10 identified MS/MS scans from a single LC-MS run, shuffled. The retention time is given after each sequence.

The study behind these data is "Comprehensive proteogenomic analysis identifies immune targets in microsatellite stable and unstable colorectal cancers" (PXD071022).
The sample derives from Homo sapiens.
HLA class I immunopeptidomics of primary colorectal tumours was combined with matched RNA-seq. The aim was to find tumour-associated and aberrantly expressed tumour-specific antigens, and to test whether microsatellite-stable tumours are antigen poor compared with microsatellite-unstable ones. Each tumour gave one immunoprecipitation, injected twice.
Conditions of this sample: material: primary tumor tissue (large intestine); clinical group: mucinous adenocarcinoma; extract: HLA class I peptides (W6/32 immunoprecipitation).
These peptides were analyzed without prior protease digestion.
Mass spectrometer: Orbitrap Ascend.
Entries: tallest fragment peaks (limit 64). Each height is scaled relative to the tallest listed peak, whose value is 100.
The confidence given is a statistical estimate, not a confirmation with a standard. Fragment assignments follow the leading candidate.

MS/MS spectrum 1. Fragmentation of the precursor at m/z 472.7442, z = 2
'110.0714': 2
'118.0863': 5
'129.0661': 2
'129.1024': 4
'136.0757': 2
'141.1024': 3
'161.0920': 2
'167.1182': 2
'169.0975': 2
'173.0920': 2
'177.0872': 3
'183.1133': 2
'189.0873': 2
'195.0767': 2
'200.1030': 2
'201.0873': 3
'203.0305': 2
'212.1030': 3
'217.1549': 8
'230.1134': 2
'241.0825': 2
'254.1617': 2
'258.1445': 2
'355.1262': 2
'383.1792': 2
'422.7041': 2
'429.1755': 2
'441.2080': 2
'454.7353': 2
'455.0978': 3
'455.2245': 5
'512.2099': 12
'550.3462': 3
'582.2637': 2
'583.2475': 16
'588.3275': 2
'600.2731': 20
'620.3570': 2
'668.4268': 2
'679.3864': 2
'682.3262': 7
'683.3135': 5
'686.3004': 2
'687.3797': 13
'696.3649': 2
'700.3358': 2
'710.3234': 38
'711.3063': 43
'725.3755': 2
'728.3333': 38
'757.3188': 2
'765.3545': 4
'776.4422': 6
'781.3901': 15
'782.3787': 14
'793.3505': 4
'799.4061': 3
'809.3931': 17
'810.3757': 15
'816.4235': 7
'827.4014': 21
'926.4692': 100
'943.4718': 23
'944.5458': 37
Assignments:
118.0863 y1 +V
217.1549 y2 +V
687.3797 y6
816.4235 y7 +E
600.2731 b5
728.3333 b6 +Q
827.4014 b7 +V
241.0825 b2-NH3
355.1262 b3-H2O
512.2099 b4-NH3
582.2637 b5-H2O
583.2475 b5-NH3
710.3234 b6-H2O
711.3063 b6-NH3
809.3931 b7-H2O
810.3757 b7-NH3
230.1134 a2
700.3358 a6
799.4061 a7
200.1030 int AQ
Possible identities:
1. QEDRAQVV, 99%
Elution time: 22.7 minutes

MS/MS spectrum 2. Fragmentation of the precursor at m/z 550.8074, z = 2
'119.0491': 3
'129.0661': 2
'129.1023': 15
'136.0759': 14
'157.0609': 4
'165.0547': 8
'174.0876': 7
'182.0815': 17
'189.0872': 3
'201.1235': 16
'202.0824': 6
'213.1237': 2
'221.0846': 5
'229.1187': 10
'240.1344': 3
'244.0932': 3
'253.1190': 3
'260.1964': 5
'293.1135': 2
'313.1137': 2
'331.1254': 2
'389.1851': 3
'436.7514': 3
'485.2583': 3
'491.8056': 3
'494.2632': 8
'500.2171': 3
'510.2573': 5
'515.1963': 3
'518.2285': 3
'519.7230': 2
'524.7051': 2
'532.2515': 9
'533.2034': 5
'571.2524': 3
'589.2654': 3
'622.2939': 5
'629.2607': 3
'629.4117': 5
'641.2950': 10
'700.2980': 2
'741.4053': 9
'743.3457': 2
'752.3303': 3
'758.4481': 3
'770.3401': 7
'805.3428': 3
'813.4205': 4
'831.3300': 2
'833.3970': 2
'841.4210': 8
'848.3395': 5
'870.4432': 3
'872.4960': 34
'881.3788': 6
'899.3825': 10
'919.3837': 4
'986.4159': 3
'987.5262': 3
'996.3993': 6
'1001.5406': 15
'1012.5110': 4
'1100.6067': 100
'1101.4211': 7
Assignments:
260.1964 y2 +KI
629.4117 y5 +NRV
758.4481 y6 +E
872.4960 y7 +N
436.7514 y7++
1001.5406 y8 +E
229.1187 b2 +VE
841.4210 b7
485.2583 b8++ +K
201.1235 a2
813.4205 a7
1100.6067 precursor
Possible identities:
1. VENENRVKI, 99%
Probable co-eluting peptide: NSEEMKEAY (2+, m/z 550.73): y1 182.0815, b2 202.0824, y2 253.1190, b3 331.1254, y4 510.2573, y5 641.2950, y6 770.3401, y7 899.3825, b8 919.3837, y8 986.4159
Elution time: 31.3 minutes

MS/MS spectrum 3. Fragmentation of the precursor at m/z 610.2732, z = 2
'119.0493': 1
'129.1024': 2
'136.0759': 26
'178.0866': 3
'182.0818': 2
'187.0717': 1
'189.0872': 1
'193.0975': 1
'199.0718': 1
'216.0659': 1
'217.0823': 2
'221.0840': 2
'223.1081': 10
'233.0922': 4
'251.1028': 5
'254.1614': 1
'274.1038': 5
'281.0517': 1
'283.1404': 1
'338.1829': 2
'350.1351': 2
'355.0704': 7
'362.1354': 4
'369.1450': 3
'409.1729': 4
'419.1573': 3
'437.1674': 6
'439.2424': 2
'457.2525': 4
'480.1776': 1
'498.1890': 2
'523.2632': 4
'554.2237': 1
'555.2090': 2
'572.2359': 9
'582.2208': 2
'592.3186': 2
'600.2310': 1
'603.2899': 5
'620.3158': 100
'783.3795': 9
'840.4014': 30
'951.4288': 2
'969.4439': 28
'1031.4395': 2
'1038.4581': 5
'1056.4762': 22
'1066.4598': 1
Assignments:
182.0818 y1 +Y
338.1829 y2 +R
523.2632 y4 +GQ
620.3158 y5 +P
783.3795 y6 +Y
840.4014 y7 +G
969.4439 y8 +E
1056.4762 y9 +S
251.1028 b2 +YS
437.1674 b4 +EG
600.2310 b5 +Y
1038.4581 b9
603.2899 y5-NH3
951.4288 y8-H2O
233.0922 b2-H2O
362.1354 b3-H2O
419.1573 b4-H2O
582.2208 b5-H2O
223.1081 a2
409.1729 a4
572.2359 a5
187.0717 int EG
189.0872 int SE-CO
199.0718 int SE-H2O
217.0823 int SE
274.1038 int SEG
283.1404 int PGQ
350.1351 int EGY
439.2424 int PGQR
136.0759 Y immonium
Possible identities:
1. YSEGYPGQRY, 99%
Elution time: 41.4 minutes

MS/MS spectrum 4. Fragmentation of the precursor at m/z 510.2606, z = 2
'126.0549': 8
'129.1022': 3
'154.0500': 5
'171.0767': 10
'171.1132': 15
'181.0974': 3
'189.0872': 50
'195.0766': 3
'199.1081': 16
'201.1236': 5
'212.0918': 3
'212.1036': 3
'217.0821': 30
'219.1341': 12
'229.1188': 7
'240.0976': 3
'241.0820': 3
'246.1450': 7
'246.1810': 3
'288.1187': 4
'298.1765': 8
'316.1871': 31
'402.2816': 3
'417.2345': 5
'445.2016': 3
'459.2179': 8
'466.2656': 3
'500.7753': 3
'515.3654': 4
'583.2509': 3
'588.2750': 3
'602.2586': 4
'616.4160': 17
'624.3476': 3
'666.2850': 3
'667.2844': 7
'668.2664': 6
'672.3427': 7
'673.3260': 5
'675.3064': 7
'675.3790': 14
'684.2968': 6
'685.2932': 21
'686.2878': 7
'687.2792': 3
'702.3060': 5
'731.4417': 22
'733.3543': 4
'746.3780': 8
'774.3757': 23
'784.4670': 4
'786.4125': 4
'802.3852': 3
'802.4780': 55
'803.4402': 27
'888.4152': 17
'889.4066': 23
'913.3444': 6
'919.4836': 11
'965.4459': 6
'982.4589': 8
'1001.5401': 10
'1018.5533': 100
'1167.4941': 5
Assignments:
246.1450 y2 +NI
675.3790 y6
803.4402 y7 +Q
217.0821 b2 +SE
588.2750 b5 +QSR
675.3064 b6 +S
774.3757 b7 +V
888.4152 b8 +N
229.1188 y2-NH3
786.4125 y7-NH3
189.0872 a2
746.3780 a7
Possible identities:
1. SEQSRSVNI, 99%
Elution time: 32.5 minutes

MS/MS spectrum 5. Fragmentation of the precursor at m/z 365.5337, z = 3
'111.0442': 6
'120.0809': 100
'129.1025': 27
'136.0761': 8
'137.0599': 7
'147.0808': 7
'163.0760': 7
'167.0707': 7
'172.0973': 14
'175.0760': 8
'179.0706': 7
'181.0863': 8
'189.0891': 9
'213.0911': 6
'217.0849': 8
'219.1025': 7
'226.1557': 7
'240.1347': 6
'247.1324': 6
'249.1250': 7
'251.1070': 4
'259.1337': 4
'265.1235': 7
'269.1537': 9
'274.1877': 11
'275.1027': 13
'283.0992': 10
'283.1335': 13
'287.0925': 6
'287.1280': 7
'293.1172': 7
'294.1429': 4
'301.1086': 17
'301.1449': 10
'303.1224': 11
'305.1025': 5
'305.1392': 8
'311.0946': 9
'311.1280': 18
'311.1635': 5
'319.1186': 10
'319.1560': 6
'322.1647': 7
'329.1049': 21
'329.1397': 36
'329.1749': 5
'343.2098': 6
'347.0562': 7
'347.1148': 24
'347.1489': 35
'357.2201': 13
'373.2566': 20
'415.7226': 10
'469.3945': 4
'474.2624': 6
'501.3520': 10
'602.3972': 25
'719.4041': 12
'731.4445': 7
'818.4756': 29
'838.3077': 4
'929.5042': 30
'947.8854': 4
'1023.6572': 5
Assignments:
274.1877 y2 +RV
373.2566 y3 +V
501.3520 y4 +K
602.3972 y5 +T
731.4445 y6 +E
818.4756 y7 +S
474.2624 y8++ +E
357.2201 y6-H2O++
929.5042 y8-H2O
249.1250 a2
120.0809 F immonium
Possible identities:
1. FESETKVRV, 99%
Elution time: 37.7 minutes

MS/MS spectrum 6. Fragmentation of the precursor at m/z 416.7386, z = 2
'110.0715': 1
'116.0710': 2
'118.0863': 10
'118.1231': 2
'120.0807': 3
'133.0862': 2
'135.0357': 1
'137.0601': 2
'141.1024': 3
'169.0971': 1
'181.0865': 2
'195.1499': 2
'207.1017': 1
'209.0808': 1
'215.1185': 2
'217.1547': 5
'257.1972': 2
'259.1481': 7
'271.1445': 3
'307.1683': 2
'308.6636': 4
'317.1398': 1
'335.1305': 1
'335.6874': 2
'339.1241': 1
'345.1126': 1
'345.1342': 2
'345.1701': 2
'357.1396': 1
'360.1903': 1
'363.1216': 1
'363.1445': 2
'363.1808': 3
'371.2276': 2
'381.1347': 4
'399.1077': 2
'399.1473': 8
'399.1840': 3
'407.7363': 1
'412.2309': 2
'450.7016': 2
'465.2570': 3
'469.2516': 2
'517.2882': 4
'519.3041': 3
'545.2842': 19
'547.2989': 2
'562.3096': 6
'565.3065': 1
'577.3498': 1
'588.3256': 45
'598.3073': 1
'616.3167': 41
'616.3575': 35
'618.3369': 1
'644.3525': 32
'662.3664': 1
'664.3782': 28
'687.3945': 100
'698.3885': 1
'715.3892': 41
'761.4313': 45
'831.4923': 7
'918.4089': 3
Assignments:
118.0863 y1 +V
217.1547 y2 +V
577.3498 y5 +RGF
664.3782 y6 +S
761.4313 y7 +P
169.0971 b2 +AP
412.2309 b4 +SR
469.2516 b5 +G
616.3167 b6 +F
308.6636 b6++
715.3892 b7 +V
598.3073 b6-H2O
141.1024 a2
588.3256 a6
687.3945 a7
407.7363 precursor-H2O++
545.2842 int PSRGF
644.3525 int PSRGFV
120.0807 F immonium
Possible identities:
1. APSRGFVV, 99%
Elution time: 52.6 minutes

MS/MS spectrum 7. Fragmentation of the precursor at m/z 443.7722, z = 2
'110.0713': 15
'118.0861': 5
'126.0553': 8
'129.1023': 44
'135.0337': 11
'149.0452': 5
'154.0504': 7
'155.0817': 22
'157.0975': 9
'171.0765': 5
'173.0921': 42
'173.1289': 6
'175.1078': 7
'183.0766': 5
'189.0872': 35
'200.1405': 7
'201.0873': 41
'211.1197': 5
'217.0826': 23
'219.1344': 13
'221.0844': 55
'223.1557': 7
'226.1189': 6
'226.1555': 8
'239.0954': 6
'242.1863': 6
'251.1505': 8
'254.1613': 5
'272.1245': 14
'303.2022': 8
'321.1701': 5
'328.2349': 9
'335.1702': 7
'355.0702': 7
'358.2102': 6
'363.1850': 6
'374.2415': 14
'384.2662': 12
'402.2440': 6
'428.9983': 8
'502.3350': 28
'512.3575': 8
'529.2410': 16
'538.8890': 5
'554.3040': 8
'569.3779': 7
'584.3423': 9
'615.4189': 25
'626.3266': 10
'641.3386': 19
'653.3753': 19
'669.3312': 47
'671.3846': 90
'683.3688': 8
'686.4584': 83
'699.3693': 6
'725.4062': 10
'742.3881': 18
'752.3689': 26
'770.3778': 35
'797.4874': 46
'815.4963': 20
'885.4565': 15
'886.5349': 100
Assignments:
118.0861 y1 +V
175.1078 y2 +G
303.2022 y3 +K
374.2415 y4 +A
502.3350 y5 +K
615.4189 y6 +L
686.4584 y7 +A
815.4963 y8 +E
201.0873 b2 +AE
272.1245 b3 +A
584.3423 b6 +LKA
157.0975 y2-H2O
797.4874 y8-H2O
183.0766 b2-H2O
173.0921 a2
886.5349 precursor
328.2349 int KAK
Possible identities:
1. AEALKAKGV, 99%
Elution time: 20.3 minutes

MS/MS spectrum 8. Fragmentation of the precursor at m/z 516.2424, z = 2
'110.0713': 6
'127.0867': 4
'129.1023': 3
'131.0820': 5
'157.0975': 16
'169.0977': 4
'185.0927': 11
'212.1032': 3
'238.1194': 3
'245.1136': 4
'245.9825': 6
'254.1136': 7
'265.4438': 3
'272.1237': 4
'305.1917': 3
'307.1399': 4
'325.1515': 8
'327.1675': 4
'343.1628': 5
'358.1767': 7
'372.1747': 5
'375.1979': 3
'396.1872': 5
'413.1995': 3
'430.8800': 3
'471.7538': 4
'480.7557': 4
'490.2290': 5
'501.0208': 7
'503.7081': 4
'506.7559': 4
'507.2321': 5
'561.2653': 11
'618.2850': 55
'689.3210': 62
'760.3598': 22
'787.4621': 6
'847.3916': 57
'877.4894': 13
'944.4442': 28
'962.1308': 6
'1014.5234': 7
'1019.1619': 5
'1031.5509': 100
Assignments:
375.1979 y3 +REA
490.2290 y4 +D
561.2653 y5 +A
618.2850 y6 +G
689.3210 y7 +A
760.3598 y8 +A
847.3916 y9 +S
944.4442 y10 +P
185.0927 b2 +SP
272.1237 b3 +S
343.1628 b4 +A
358.1767 y3-NH3
372.1747 y8-NH3++
254.1136 b3-H2O
325.1515 b4-H2O
396.1872 b5-H2O
157.0975 a2
507.2321 precursor-H2O++
327.1675 int PSAA
Possible identities:
1. SPSAAGADREA, 99%
Elution time: 14.6 minutes

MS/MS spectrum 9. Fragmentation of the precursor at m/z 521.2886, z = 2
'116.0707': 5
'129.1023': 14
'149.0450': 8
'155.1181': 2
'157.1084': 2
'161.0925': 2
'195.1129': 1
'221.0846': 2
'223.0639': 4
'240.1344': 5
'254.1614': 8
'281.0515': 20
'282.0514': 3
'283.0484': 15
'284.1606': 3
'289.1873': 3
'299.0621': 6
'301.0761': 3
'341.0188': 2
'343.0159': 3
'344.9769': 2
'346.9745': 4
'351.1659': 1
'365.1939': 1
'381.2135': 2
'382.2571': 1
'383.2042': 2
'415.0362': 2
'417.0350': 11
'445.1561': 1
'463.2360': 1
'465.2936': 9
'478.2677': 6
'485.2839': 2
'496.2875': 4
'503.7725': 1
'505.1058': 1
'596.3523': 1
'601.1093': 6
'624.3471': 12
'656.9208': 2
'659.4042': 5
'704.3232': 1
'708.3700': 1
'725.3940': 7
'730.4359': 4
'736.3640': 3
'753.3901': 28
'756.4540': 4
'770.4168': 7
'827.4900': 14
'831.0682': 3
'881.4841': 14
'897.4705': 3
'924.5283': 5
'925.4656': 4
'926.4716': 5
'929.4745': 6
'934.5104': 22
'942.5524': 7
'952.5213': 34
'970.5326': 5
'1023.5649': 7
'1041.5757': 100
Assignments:
161.0925 y2 +AA
289.1873 y3 +K
254.1614 b2 +RP
383.2042 b3 +E
496.2875 b4 +L
624.3471 b5 +Q
753.3901 b6 +E
881.4841 b7 +K
952.5213 b8 +A
365.1939 b3-H2O
240.1344 b4-NH3++
736.3640 b6-NH3
934.5104 b8-H2O
596.3523 a5
725.3940 a6
924.5283 a8
1041.5757 precursor
Possible identities:
1. RPELQEKAA, 99%
Elution time: 19.5 minutes

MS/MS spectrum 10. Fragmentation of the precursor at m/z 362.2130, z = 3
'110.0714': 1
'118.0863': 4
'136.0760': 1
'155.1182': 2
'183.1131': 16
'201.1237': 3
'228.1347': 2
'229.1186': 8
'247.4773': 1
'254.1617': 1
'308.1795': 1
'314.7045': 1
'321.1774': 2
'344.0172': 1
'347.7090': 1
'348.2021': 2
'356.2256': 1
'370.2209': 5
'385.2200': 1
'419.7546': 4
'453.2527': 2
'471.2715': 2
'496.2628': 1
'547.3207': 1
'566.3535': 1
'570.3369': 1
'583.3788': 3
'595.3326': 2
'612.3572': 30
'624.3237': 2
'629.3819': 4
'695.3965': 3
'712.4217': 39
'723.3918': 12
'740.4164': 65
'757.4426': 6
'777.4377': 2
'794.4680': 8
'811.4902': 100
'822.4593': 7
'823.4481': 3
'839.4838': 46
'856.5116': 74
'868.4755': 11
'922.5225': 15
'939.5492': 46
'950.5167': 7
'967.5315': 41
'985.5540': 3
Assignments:
118.0863 y1 +V
856.5116 y7
985.5540 y8 +E
229.1186 b2 +VE
385.2200 b3 +R
612.3572 b5 +AR
740.4164 b6 +Q
839.4838 b7 +V
228.1347 y2-H2O
595.3326 b5-NH3
723.3918 b6-NH3
822.4593 b7-NH3
950.5167 b8-NH3
201.1237 a2
712.4217 a6
811.4902 a7
Possible identities:
1. VERARQVQV, 99%
Elution time: 23.6 minutes